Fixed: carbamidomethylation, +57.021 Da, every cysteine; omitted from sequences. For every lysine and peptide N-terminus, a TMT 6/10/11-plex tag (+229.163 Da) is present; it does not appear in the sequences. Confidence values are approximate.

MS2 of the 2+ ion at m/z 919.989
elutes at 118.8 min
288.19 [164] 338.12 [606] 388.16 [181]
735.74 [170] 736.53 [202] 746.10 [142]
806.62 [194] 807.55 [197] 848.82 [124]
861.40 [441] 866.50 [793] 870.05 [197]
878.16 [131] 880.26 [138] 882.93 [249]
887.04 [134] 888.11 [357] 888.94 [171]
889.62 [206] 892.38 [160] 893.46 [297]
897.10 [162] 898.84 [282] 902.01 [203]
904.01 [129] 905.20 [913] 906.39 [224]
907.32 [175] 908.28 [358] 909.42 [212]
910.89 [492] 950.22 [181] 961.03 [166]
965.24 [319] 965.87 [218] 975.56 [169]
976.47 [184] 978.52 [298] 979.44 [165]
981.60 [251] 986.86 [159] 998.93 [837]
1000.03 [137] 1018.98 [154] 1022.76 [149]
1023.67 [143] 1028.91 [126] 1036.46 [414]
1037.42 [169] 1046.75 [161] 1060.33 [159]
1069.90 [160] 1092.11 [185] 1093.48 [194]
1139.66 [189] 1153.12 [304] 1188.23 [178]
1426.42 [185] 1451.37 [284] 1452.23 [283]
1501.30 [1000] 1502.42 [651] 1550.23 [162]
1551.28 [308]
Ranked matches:
#1 ASPSQFMPLVVDYR (confidence 0.90)
Mods: only the fixed ones; Elemental formula: C81[13C]4H132N19[15N]O23S; Calculated mass: 1837.9599 Da; Explained intensity: 14%; Protein: Polyribonucleotide nucleotidyltransferase 1, mitochondrial (Pnpt1, Q8K1R3); Position in protein: 90-103; Taxon: Mus musculus; Order not fixed by the main ion series: A1-S2, P3-Q5, F6-M7, P8-D12, Y13-R14
Labelled peaks: 338.12 -> y2, 388.16 -> b2, 861.40 -> y7, 910.89 -> p-H2O²⁺, 978.52 -> b7, 979.44 -> b7 isotope, 1139.66 -> y9

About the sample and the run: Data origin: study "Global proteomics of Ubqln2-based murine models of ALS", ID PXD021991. The study covers Homo sapiens and Mus musculus. Sample details: material: hippocampus; tmt channels: Ubqln2 knockout and wild type littermates mixed; method: TMT10-plex SPS-MS3, Orbitrap Fusion; fraction: 1. The proteins had been digested by trypsin. Fragmentation technique: CID. Fragment masses are of low resolution, good to about 0.5 m/z.